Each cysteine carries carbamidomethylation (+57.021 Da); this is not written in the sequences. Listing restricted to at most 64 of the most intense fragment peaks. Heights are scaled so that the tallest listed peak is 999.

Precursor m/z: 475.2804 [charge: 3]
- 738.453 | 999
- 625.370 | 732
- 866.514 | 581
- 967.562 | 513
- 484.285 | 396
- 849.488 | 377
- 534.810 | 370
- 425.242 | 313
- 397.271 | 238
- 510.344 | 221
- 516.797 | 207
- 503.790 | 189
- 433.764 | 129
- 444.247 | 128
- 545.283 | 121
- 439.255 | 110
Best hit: EIITTQIDILHK (very high)
Theoretical neutral mass: 1422.8082 Da; Error: +7.8 ppm; Bond coverage: 6 of 11; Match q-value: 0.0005; Residues whose order the peaks leave open: E1-I3, I9-K12
Ions assigned: y7(2+) (433.764), b4-18 (439.255), internal ITTQ (444.247), y8(2+) (484.285), y4 (510.344), y9(2+) (534.810), y5 (625.370), y6 (738.453), y7-17 (849.488), y7 (866.514), y8 (967.562)

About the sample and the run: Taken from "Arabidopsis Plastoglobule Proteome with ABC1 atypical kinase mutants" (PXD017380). Organism(s): Arabidopsis thaliana. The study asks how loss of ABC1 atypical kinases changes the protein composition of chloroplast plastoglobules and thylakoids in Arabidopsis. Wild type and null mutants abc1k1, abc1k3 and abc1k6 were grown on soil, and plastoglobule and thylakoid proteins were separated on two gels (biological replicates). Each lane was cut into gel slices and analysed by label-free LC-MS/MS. Sample details: strain: Col-0; time: 2.5 weeks growth; medium: soil, 16 hour photoperiod. enzyme=trypsin. Mass spectrometer used: Q Exactive.